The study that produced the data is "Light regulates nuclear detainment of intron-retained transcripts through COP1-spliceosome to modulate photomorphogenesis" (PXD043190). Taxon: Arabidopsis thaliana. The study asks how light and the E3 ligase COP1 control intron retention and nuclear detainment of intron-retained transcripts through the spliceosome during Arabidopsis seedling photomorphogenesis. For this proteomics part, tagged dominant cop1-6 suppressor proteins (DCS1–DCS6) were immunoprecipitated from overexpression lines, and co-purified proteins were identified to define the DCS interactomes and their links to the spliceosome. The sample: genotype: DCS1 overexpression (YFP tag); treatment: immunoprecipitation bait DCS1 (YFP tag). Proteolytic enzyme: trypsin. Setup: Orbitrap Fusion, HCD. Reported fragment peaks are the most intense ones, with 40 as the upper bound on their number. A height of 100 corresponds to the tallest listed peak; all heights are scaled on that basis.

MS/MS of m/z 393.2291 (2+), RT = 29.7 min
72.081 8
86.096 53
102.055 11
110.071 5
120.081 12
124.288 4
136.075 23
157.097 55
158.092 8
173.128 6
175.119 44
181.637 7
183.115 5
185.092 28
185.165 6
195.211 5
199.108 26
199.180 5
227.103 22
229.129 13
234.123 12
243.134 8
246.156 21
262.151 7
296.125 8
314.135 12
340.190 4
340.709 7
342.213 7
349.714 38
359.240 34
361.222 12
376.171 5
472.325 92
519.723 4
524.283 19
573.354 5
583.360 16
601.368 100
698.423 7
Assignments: 175.119 (y1) | 246.156 (y2) | 359.240 (y3) | 472.325 (y4) | 601.368 (y5) | 698.423 (y6) | 349.714 (y6^2) | 185.092 (b2) | 314.135 (b3) | 158.092 (y1-NH3) | 229.129 (y2-NH3) | 342.213 (y3-NH3) | 583.360 (y5-H2O) | 340.709 (y6-H2O^2) | 296.125 (b3-H2O) | 157.097 (a2) | 199.108 (internal PE-CO) | 227.103 (internal PE) | 243.134 (internal EL) | 340.190 (internal PEL) | 86.096 (imm L/I) | 102.055 (imm E)
Putative peptide: SPELIAR
Match confidence: firm
Other candidates: none
Mass error: -0.8 ppm | Explained intensity: 81% | Observed mass: 784.444 Da | Residues the ladder does not order: none